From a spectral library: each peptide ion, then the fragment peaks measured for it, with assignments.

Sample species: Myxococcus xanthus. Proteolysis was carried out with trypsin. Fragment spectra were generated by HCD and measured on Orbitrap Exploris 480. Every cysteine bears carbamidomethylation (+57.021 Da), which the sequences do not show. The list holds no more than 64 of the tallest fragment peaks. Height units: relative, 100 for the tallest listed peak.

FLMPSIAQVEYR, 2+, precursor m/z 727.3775
251.103 (25.2)
256.094 (4.8)
261.160 (22.8) "b2"
270.146 (3.4)
279.098 (48.9)
333.192 (21.4)
338.183 (3.5) "y2"
348.119 (27.4)
366.129 (20.5)
385.173 (4.9)
391.159 (9.1)
404.229 (18.3)
419.156 (9.8)
437.167 (4.2)
503.296 (5.6)
531.783 (22.0) "y9²⁺"
580.953 (4.6)
581.284 (11.0)
581.622 (5.8)
597.304 (5.3) "y10²⁺"
604.349 (8.4)
679.342 (4.3)
694.353 (5.6) "y5"
704.835 (5.7)
765.384 (10.7) "y6"
786.880 (6.3)
787.377 (10.2)
790.428 (6.0)
791.422 (6.9)
822.411 (6.7)
822.890 (11.3)
847.446 (22.2)
848.451 (24.7)
850.466 (3.6)
861.922 (5.3)
862.421 (9.8)
870.437 (9.6)
870.926 (40.7)
871.426 (100.0)
872.413 (15.2)
878.468 (4.4) "y7"
903.407 (4.9)
906.446 (5.2)
906.947 (11.9)
941.458 (3.3)
948.458 (4.1)
949.965 (10.9)
950.461 (38.5)
959.949 (3.7)
960.525 (5.4)
961.542 (7.5)
962.527 (4.5)
965.516 (7.2)
966.502 (4.0)
974.457 (3.4)
974.951 (4.6)
983.448 (10.6)
1007.976 (23.0)
1062.559 (46.9) "y9"
1193.606 (8.6) "y10"
1217.474 (8.6)
1356.678 (3.7)
1408.659 (6.5)
1409.655 (7.6)
Confidence: high, 99%

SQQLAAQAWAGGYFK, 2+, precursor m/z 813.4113
277.086 (15.2)
286.140 (32.7)
288.120 (14.4)
294.182 (23.4) "y2"
327.131 (21.4) "b3-NH3"
344.157 (93.4) "b3"
378.134 (14.2)
387.188 (21.3)
447.185 (16.4)
457.242 (43.4) "b4"
494.729 (13.8)
528.274 (27.8) "b5"
548.288 (17.1)
571.285 (39.6) "y5"
637.296 (45.8)
642.325 (47.8) "y6"
663.307 (18.0)
672.812 (66.0)
680.816 (18.6)
696.863 (21.3)
713.332 (14.9)
722.345 (35.9)
730.334 (14.9)
751.666 (19.5)
768.427 (15.5)
772.876 (36.4)
781.375 (19.8) "b8-NH3"
800.407 (64.0)
800.923 (40.2)
805.388 (19.2)
808.379 (17.2)
828.409 (43.9) "y7"
846.396 (27.1)
846.908 (14.5)
854.409 (19.2)
889.925 (54.2)
898.424 (17.4)
899.442 (61.0) "y8"
954.439 (38.8)
954.955 (17.3)
962.438 (31.3)
963.424 (24.6)
988.457 (32.6)
1027.499 (40.6) "y9"
1027.948 (27.6)
1028.495 (41.4) "y9 13C"
1029.515 (14.4)
1040.990 (14.3)
1078.502 (14.2)
1098.534 (88.9) "y10"
1103.477 (68.6)
1119.454 (25.7)
1136.004 (16.3)
1136.521 (17.2)
1169.575 (100.0) "b12"
1216.564 (16.2)
1273.583 (87.4)
1282.664 (42.4) "y12"
1289.565 (26.1)
1344.623 (86.8)
1360.609 (28.6)
1410.716 (29.4) "y13"
1443.689 (29.5)
1544.739 (21.0)
Confidence: fairly high, 90%

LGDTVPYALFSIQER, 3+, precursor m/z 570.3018
256.094 (5.1) "internal GDT-H2O"
261.124 (11.2) "internal PY"
261.161 (4.7) "internal LF"
274.104 (6.4) "internal GDT"
286.143 (5.6) "b3"
303.174 (3.6)
304.162 (7.9) "y2"
327.165 (3.6)
330.181 (3.7)
332.161 (26.6) "internal PYA"
355.162 (8.3)
369.177 (8.4) "b4-H2O"
373.169 (3.8)
383.196 (5.1)
387.190 (5.9) "b4"
390.208 (7.8) "y6²⁺"
397.181 (3.2)
415.191 (3.9) "y3-NH3"
417.249 (5.5)
432.220 (27.7) "y3"
434.219 (18.8)
445.245 (12.0) "internal PYAL"
458.260 (6.0) "a5"
468.246 (8.7) "b5-H2O"
486.259 (12.8) "b5"
545.304 (33.9) "y4"
547.305 (15.9)
565.299 (3.4) "b6-H2O"
583.309 (8.4) "b6"
588.307 (5.0)
612.328 (6.7) "y10²⁺"
614.333 (3.5) "y5-H2O"
617.290 (11.4)
632.335 (100.0) "y5"
637.374 (3.4)
659.346 (4.2)
660.355 (4.3)
694.378 (8.3)
700.335 (8.6)
718.344 (3.3)
730.384 (4.7)
746.377 (9.3) "b7"
751.392 (13.4)
757.444 (8.7)
779.404 (98.5) "y6"
788.399 (5.5)
789.411 (6.1) "y14-H2O²⁺"
799.393 (12.1) "b8-H2O"
807.506 (4.3)
813.405 (4.3)
817.408 (14.0) "b8"
831.468 (4.4)
892.490 (31.7) "y7"
912.491 (6.2) "b9-H2O"
922.387 (8.7)
930.496 (5.3) "b9"
937.432 (4.2)
960.522 (3.3)
963.524 (20.4) "y8"
994.488 (4.9)
1017.542 (5.1)
1126.583 (3.6) "y9"
1223.629 (9.5) "y10"
1224.652 (7.8)
Confidence: high, 99%

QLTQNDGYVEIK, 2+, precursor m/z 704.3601
260.197 (26.7) "y2"
273.119 (31.6)
288.131 (10.1)
324.127 (13.5)
325.184 (9.6) "b3-H2O"
326.172 (13.6) "b3-NH3"
371.231 (14.5) "y3-H2O"
389.242 (16.1) "y3"
479.702 (8.9)
480.205 (11.1)
482.195 (9.0)
488.301 (10.9) "y4"
499.211 (11.8)
499.717 (18.5)
563.740 (10.7)
566.237 (10.4)
583.243 (10.0)
584.250 (11.6)
585.245 (10.5)
645.265 (9.9)
648.270 (9.3)
649.280 (12.7)
654.279 (22.6)
666.289 (15.8)
668.288 (16.8)
684.294 (13.0)
685.298 (14.9)
686.318 (23.0)
686.840 (14.3)
695.354 (60.0) "precursor-H2O²⁺"
696.337 (10.9)
708.394 (20.8) "y6"
784.887 (13.2)
811.334 (9.7)
823.425 (22.3) "y7"
829.351 (10.6)
843.370 (9.2)
852.353 (11.0)
853.368 (16.7)
854.367 (19.5)
870.357 (8.9)
871.375 (23.2)
890.915 (11.6)
937.461 (37.9) "y8"
940.405 (12.4)
947.415 (10.7)
947.935 (9.7)
957.403 (9.3)
958.413 (16.0)
997.409 (9.0)
1015.426 (10.7)
1016.436 (14.0)
1032.461 (11.3)
1033.457 (15.3)
1048.491 (12.8) "y9-NH3"
1065.507 (14.1) "y9"
1116.484 (9.8)
1126.490 (12.0)
1130.527 (15.4) "b10-H2O"
1143.492 (40.4)
1144.492 (100.0)
1166.570 (47.8) "y10"
1279.580 (9.8)
1307.554 (28.6)
Confidence: high, 99%

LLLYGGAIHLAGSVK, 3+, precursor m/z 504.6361
258.147 (6.2)
270.124 (28.6)
271.178 (6.5)
276.158 (4.0)
277.157 (6.8)
278.115 (4.4) "internal YGG"
280.109 (9.9)
281.052 (9.8)
282.052 (8.2)
283.049 (4.9)
288.134 (20.8)
288.201 (11.9)
298.118 (21.0)
299.061 (13.2)
299.172 (3.4) "internal GGAI"
301.059 (8.0)
310.159 (9.6)
316.129 (3.9)
327.145 (3.9)
337.704 (5.3)
340.261 (4.2) "b3"
345.978 (3.3)
349.154 (7.5) "internal YGGA"
355.140 (10.8)
356.214 (6.7) "y7²⁺"
360.161 (4.5)
389.242 (3.0)
390.239 (6.3) "y4"
412.756 (4.0) "y8²⁺"
416.036 (8.3)
417.034 (8.1)
426.213 (15.3)
431.238 (5.4)
434.242 (5.1)
435.271 (30.4)
461.277 (12.0) "y5"
476.786 (6.3) "y10²⁺"
486.269 (5.8)
492.294 (3.0)
536.319 (98.7)
548.360 (5.4)
555.261 (3.7)
574.358 (13.5) "y6"
578.330 (3.5)
586.825 (55.2) "y12²⁺"
586.933 (3.2)
590.319 (5.8)
617.357 (10.9) "b6"
620.358 (4.3)
635.389 (10.9)
643.368 (30.5) "y13²⁺"
649.406 (16.2)
692.409 (100.0)
700.412 (3.3)
711.412 (24.2) "y7"
746.423 (6.1)
764.429 (86.1)
824.503 (10.8) "y8"
829.446 (3.5)
845.476 (4.9)
895.471 (26.7)
952.570 (6.2) "y10"
1009.577 (36.6) "y11"
1172.646 (9.6) "y12"
Confidence: high, 99%